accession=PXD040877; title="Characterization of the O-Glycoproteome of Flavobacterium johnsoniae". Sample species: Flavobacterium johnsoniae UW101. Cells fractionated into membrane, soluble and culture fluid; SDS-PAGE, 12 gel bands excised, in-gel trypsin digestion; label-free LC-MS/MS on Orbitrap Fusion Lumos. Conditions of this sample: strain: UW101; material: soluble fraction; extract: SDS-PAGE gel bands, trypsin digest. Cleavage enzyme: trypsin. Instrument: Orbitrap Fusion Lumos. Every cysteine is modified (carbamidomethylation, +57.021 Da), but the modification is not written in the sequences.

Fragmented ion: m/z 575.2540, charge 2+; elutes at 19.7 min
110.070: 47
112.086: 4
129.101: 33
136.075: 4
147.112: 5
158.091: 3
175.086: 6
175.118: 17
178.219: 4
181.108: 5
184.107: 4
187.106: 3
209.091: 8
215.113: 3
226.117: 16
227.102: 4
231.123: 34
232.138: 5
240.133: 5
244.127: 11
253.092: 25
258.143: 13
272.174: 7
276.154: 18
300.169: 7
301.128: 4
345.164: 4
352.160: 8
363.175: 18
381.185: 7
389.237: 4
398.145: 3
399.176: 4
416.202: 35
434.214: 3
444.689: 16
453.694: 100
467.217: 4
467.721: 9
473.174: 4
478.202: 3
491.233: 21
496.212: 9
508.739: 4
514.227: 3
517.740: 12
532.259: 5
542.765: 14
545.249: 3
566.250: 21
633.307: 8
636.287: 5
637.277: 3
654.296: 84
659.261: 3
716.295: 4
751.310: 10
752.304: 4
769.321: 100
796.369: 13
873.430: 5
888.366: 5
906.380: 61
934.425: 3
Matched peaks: 175.118: y1 +R | 232.138: y2 +G | 434.214: y3 +W(ox) | 491.233: y4 +G | 654.296: y5 +Y | 769.321: y6 +D | 906.380: y7 +H | 453.694: y7^2+ | 517.740: y8^2+ +K | 244.127: b2 +DK | 381.185: b3 +H | 496.212: b4 +D | 716.295: b6 +YG | 158.091: y1-NH3 | 215.113: y2-NH3 | 416.202: y3-H2O | 751.310: y6-H2O | 888.366: y7-H2O | 444.689: y7-H2O^2+ | 508.739: y8-H2O^2+ | 226.117: b2-H2O | 227.102: b2-NH3 | 363.175: b3-H2O | 478.202: b4-H2O | 566.250: precursor-H2O^2+ | 253.092: int(HD) | 473.174: int(HDYG) | 110.070: H immonium | 112.086: R-NH3 immonium | 136.075: Y immonium
Peptide call: DKHDYGW(ox)GR, 90%
Calculated monoisotopic mass: 1148.4999 Da
Precursor error: -5.6 ppm
Explained intensity: 72%
Cleavages seen: 8 of 8
From protein: WGR domain protein (Fjoh_4733, A5FAP3)
Taxon: Flavobacterium johnsoniae
Stretches of unproven order: none